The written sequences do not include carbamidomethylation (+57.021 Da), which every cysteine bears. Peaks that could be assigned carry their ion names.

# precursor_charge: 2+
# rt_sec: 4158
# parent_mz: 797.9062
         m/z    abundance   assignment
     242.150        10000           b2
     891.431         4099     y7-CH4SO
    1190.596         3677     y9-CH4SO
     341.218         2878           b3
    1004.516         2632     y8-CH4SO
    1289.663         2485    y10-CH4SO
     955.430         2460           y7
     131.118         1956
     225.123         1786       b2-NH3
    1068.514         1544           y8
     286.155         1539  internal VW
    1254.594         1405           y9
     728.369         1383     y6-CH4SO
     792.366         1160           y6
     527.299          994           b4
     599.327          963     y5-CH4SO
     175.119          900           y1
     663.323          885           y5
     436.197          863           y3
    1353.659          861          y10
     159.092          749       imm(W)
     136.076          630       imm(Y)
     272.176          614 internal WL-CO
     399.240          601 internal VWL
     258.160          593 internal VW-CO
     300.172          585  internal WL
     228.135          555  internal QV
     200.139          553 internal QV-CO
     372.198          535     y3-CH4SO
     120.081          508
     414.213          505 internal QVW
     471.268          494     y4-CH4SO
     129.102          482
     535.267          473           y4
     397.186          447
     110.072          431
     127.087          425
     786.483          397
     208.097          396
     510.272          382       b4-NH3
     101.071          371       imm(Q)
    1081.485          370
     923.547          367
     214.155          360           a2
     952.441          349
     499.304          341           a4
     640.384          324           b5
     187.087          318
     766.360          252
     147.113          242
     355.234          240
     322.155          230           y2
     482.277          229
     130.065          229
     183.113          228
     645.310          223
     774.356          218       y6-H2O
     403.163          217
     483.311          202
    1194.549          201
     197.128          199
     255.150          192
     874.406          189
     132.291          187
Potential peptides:
- IQVWLYEQVNM(ox)R: 99%
Modifications: oxidation on M11; Protein match: Small nuclear ribonucleoprotein E (SNRPE, P62304); Measured neutral mass: 1593.798 Da; Residues the ladder does not order: I1-Q2

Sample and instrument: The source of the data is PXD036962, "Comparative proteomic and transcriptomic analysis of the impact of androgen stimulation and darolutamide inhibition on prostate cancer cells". Organism: Homo sapiens. Recorded for this sample: strain: VCaP; material: prostate cancer cell line. Proteins were proteolysed with trypsin. These are HCD spectra acquired on Q Exactive Plus.